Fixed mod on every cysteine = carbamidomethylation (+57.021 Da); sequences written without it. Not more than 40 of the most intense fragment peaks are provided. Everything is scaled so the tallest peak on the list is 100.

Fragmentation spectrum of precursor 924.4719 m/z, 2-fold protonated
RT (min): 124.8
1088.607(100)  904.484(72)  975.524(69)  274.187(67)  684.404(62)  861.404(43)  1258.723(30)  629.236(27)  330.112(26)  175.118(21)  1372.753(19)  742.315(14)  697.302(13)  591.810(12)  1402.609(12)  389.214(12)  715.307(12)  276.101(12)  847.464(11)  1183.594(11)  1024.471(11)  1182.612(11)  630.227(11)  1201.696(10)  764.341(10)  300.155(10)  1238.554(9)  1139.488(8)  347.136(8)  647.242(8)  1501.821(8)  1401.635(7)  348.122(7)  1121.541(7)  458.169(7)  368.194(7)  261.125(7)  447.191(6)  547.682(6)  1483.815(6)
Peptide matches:
1) EAM(ox)QNGILAGYPVVDVR | near certain, 99%
Molecular formula: C80H130N22O26S; Monoisotopic mass: 1846.9247 Da; Matched intensity: 73%; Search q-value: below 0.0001; Protein: Elongation factor G (fusA, O66428); Protein positions: 550-566; Species: Aquifex aeolicus; Neutral mass: 1846.929 Da
Ion assignments: 1088.607 [y10], 904.484 [y8], 975.524 [y9], 274.187 [y2], 684.404 [y6], 1258.723 [y12], 629.236 [b6-18], 330.112 [b3-18], 175.118 [y1], 1372.753 [y13], 742.315 [b7-18], 389.214 [y3], 276.101 [internal-M(ox)Q], 847.464 [y7], 1201.696 [y11], 347.136 [internal-AM(ox)Q], 647.242 [b6], 348.122 [b3], 458.169 [b4-18], 261.125 [internal-YP]

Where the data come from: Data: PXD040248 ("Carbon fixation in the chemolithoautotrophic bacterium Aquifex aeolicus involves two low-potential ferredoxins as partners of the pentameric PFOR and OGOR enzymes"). The sample comes from Aquifex aeolicus. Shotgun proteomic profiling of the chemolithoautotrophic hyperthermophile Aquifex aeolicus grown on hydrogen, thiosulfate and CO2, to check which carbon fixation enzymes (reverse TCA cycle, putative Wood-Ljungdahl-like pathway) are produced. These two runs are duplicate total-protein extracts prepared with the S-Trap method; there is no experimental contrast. Sample conditions: strain: VF5; material: cells; medium: SME mineral medium with thiosulfate under H2/CO2; time: late exponential phase; extract: total protein extract (5% SDS), S-Trap digestion. Enzymatic digestion was performed using trypsin. Spectra from Q Exactive, fragmentation method HCD.